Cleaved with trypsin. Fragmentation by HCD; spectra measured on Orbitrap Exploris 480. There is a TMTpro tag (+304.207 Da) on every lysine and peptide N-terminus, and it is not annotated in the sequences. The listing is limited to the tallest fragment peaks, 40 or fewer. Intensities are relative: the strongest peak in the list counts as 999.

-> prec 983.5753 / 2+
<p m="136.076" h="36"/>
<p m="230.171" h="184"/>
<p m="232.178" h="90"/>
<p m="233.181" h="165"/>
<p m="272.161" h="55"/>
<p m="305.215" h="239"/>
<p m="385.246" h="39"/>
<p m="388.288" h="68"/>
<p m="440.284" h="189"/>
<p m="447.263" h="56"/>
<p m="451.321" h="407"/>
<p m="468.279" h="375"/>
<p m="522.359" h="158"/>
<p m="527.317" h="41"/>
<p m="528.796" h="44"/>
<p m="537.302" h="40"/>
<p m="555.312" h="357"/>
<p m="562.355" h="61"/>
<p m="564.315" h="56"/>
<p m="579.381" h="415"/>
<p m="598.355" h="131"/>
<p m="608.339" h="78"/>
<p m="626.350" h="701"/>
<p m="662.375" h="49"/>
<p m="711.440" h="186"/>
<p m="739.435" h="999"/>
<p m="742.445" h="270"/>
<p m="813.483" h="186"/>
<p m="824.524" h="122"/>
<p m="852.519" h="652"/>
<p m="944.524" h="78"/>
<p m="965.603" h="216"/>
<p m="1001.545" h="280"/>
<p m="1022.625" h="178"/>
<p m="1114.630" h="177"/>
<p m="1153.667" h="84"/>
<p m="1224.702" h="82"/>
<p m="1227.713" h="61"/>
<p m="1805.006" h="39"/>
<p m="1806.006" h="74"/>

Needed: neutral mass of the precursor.
Using (m/z − 1.00728) × 2, the mass is 1965.136 Da.

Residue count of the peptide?
Number of residues: 13.

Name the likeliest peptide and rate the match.
YSALIIGMAYGAK
Confidence: firm, 99%

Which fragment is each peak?
136.076: imm. Y
272.161: int(SAL)
305.215: whole tag
385.246: int(SALI)
440.284: a1
451.321: y1
468.279: b1
522.359: y2
527.317: a2
537.302: b2-H2O
555.312: b2
562.355: y3-NH3
579.381: y3
598.355: a3
608.339: b3-H2O
626.350: b3
711.440: a4
739.435: b4
742.445: y4
813.483: y5
824.524: a5
852.519: b5
944.524: y6
965.603: b6
1001.545: y7
1022.625: b7
1114.630: y8
1153.667: b8
1224.702: b9
1227.713: y9

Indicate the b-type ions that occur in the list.
b1, b2, b3, b4, b5, b6, b7, b8 and b9.